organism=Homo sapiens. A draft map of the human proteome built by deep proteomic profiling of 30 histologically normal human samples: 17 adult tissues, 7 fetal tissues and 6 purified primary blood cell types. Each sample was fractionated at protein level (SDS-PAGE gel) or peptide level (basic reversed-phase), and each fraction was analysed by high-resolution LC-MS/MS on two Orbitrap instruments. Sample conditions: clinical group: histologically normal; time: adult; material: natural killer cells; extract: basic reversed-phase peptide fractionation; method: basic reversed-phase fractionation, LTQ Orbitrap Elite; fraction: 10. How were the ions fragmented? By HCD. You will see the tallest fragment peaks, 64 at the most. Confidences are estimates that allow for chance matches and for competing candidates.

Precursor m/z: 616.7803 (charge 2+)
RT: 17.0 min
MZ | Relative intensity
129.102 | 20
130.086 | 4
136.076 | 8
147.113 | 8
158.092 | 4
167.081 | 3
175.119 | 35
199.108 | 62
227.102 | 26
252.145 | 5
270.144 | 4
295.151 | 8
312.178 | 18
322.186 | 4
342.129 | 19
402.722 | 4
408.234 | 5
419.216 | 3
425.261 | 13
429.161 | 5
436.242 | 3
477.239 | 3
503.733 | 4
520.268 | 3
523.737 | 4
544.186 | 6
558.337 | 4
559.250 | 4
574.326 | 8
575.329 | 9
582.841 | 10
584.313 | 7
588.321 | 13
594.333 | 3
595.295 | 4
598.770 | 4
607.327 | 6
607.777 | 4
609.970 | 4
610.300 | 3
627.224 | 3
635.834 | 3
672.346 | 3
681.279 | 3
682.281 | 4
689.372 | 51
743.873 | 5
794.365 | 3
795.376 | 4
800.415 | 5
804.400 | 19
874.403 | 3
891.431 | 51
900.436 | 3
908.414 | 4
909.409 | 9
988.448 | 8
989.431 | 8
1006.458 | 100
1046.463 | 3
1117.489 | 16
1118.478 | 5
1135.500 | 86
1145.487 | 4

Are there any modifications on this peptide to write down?
No modifications to list.

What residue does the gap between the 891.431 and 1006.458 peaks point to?
Here the gap is 115.027, a match for aspartate (D) with its residue mass of 115.027.

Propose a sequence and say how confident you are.
PEDSDTYLHR
Conf.: 99%

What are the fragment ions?
1006.458 -> y8+, 1135.500 -> y9+, 199.108 -> a2+, 891.431 -> y7+, 689.372 -> y5+, 175.119 -> y1+, 227.102 -> b2+, 804.400 -> y6+, 342.129 -> b3+, 312.178 -> y2+, 1117.489 -> y9-H2O+, 425.261 -> y3+, 588.321 -> y4+, 136.076 -> immonium Y, 295.151 -> y2-NH3+, 988.448 -> y8-H2O+, 989.431 -> y8-NH3+, 544.186 -> b5+, 1118.478 -> y9-NH3+, 429.161 -> b4+, 408.234 -> y3-NH3+, 607.777 -> precursor-H2O++, 503.733 -> y8++, 158.092 -> y1-NH3+, 559.250 -> y9-H2O++, 672.346 -> y5-NH3+, 874.403 -> y7-NH3+, 627.224 -> b6-H2O+

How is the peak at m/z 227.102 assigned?
The peak at m/z 227.102 belongs to b2+, i.e. the first 2 residues (PE), charge 1+.

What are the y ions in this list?
y1, y2, y3, y4, y5, y6, y7, y8 and y9.

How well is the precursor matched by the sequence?
The m/z should be 616.7807 in theory, so the error is -0.7 ppm.

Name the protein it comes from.
ATP-dependent RNA helicase DDX39A (DDX39A, O00148), residues 364 to 373; it is shared, with other genes numbering 1.